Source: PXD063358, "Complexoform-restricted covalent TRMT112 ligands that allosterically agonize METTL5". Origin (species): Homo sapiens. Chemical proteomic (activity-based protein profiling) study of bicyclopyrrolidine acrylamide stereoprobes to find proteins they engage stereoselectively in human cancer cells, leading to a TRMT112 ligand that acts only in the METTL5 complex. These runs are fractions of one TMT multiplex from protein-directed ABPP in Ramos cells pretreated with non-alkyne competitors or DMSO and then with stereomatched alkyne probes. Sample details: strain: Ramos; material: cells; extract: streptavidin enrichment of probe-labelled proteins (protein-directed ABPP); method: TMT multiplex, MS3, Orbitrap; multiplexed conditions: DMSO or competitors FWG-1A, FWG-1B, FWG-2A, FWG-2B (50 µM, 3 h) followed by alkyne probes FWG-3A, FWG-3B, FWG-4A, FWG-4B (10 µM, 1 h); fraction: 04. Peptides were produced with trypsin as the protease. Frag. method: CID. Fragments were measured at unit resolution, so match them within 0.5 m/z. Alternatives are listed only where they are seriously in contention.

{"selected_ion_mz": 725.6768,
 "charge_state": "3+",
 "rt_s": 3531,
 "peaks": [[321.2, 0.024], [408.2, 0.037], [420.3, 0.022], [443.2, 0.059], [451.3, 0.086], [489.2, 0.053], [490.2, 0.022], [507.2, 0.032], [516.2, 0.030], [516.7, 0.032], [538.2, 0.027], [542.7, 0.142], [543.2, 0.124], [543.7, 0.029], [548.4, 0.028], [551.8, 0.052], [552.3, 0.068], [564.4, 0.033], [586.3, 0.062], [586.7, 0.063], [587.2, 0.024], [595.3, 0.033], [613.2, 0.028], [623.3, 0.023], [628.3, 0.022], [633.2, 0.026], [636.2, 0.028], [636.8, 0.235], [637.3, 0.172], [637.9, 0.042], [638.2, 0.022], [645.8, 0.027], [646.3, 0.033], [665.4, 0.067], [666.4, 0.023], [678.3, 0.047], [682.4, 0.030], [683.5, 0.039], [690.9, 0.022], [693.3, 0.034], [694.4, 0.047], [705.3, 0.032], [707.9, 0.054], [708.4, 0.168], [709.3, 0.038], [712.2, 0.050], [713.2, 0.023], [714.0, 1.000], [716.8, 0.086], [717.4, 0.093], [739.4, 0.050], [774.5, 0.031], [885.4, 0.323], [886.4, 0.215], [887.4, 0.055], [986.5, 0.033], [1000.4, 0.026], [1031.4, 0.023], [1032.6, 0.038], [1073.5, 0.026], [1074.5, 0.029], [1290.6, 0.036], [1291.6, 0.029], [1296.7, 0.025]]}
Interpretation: [+304.2071]-SM[+15.9949]DEFTASTPADLGEAGR
Match confidence: high
Runners-up: nothing close
PTMs: a TMTpro tag on the N-terminus and oxidation on M2 | Precursor error: -1.7 ppm | Matched intensity: 26% | Observed mass: 2174.009 Da | Residues the ladder does not order: S1-F5, P10-A11, D12-L13, G14-R18
Fragment ions: 443.2 is y9^2, 489.2 is y5, 490.2 is y5+i, 623.3 is y13^2, 636.8 is b9-H2O^2, 717.4 is y7, 885.4 is y9, 886.4 is y9+i, 986.5 is y10, 1031.4 is b6, 1073.5 is y11, 1290.6 is b9, 1291.6 is b9+i